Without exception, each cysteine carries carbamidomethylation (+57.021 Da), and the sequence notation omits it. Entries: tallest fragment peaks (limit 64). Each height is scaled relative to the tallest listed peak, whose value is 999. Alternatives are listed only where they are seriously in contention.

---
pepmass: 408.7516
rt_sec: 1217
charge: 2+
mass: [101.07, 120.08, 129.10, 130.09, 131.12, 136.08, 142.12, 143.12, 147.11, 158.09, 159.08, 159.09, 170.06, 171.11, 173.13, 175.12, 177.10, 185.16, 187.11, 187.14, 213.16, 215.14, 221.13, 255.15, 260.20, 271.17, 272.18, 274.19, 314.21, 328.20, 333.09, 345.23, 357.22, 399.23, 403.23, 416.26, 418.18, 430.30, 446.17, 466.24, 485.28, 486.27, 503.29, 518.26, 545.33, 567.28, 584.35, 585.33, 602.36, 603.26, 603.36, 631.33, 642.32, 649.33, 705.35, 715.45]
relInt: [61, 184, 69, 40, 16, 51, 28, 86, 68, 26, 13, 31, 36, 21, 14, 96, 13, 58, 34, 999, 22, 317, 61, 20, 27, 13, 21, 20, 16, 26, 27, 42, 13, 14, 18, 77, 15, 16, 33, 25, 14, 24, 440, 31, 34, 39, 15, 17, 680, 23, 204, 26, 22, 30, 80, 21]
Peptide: TLVSAGLR [99%]
Mods: none
Theoretical neutral mass: 815.4865 Da
Intensity explained: 69%
Backbone bonds with an ion: 6 of 7
Precursor neutral mass: 815.489 Da
Order taken from the database: G6-L7
Marked peaks: y1 (175.12), y3 (345.23), y4 (416.26), y5 (503.29), y6 (602.36), y7 (715.45), b2 (215.14), b3 (314.21), y1-NH3 (158.09), y2-NH3 (271.17), y3-NH3 (328.20), y4-NH3 (399.23), y5-H2O (485.28), y5-NH3 (486.27), y6-H2O (584.35), y6-NH3 (585.33), a2 (187.14), internal GL-CO (143.12), internal SA (159.08), internal GL (171.11), internal LV-CO (185.16), internal VS (187.11), internal LV (213.16)

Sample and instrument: The analysed material came from Arabidopsis thaliana. Sample conditions: strain: Col-0; material: seedling nuclei; time: 15-day-old seedlings; medium: MS medium with 1% sucrose; extract: nuclear protein extract. Digestion enzyme: trypsin. The spectra were recorded on Q Exactive Plus.